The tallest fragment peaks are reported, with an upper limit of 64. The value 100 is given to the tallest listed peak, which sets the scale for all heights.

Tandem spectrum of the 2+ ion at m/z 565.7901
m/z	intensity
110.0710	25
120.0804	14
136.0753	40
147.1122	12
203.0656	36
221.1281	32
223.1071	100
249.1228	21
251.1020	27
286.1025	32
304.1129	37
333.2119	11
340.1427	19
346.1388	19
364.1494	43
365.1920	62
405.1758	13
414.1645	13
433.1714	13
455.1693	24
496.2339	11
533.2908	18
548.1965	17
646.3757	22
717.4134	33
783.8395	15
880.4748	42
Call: SYYALAESVK
How sure: high, 99%
Mods: none; Molecular formula: C52H79N11O17; Calculated mass: 1129.5655 Da; Intensity explained: 42%; Backbone bonds with an ion: 6 of 9; Protein: Tryptophanase (tnaA, Q8XB34); Species: Escherichia coli; Observed mass: 1129.566 Da; Residues the ladder does not order: S1-Y2, A6-E7, S8-V9
Annotation: y1 147.1122, y3 333.2119, y5 533.2908, y6 646.3757, y7 717.4134, y8 880.4748, b2 251.1020, b3 414.1645, a2 223.1071, imm(Y) 136.0753

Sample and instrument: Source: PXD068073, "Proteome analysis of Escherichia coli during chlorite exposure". The specimen is from Escherichia coli. Protein digestion was performed with trypsin. Analysis was carried out on Orbitrap Astral.